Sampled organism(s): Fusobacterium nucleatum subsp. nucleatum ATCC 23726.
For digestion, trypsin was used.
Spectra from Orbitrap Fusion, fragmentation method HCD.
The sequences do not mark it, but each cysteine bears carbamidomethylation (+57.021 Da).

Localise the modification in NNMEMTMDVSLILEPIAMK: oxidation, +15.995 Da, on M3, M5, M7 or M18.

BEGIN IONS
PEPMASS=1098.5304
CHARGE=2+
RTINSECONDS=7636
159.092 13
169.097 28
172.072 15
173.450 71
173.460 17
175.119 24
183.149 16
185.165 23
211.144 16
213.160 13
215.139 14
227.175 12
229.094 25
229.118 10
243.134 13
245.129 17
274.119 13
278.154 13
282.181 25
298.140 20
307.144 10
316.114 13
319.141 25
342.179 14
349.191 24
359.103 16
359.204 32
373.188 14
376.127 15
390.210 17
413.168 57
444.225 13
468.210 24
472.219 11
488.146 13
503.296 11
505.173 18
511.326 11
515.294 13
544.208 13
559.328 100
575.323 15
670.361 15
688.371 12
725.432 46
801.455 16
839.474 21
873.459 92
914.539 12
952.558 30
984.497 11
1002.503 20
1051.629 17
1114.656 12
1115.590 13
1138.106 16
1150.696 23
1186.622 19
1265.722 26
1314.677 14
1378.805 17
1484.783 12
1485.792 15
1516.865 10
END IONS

b3 at 376.127 and b4 at 505.173 will fit M3 but will not fit M5. M3 accounts for b3 at 376.127 and b4 at 505.173, which M7 cannot do. Ion(s) y3 at 349.191, b4 at 505.173 and y5 at 559.328: match for M3, no match for M18. Modification site M3, peptide NNM(+15.99)EMTMDVSLILEPIAMK.

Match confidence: 99%
Ion assignments: 559.328 y5, 229.094 b2, 282.181 internal PIA, 349.191 y3, 505.173 b4, 359.103 b3-NH3, 801.455 y7, 376.127 b3, 670.361 y6-H2O, 488.146 b4-NH3, 278.154 y2, 1114.656 y10, 688.371 y6, 914.539 y8